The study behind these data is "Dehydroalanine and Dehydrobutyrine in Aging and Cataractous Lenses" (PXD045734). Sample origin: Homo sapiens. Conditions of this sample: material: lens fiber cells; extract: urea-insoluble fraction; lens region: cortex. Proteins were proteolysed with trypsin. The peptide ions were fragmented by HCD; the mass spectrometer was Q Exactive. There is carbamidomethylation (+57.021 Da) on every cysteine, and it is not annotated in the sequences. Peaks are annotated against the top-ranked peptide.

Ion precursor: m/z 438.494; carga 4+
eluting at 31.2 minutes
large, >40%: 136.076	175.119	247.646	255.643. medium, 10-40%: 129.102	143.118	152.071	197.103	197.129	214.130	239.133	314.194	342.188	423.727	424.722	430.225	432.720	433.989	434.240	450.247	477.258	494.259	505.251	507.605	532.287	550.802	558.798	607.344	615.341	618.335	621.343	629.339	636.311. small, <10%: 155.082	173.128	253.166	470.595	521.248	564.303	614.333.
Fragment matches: 175.12 -> y1 +R | 247.65 -> y3++ +YR | 432.72 -> y6++ +P[+15.9949]QE | 470.60 -> y10+++ | 214.13 -> b2 +GR | 342.19 -> b3 +Q | 505.25 -> b4 +Y | 618.34 -> b5 +L | 629.34 -> b10++ | 477.26 -> y3-NH3 | 239.13 -> y3-NH3++ | 558.80 -> y8-NH3++ | 615.34 -> y9-NH3++ | 197.10 -> b2-NH3 | 314.19 -> a3 | 433.99 -> precursor-H2O++++ | 434.24 -> precursor-NH3++++ | 136.08 -> imm. Y
First choice: GRQYLLRP[+15.9949]QEYRR (prob. 70%) / anything else (prob. 30%)
Measured neutral mass: 1749.947 Da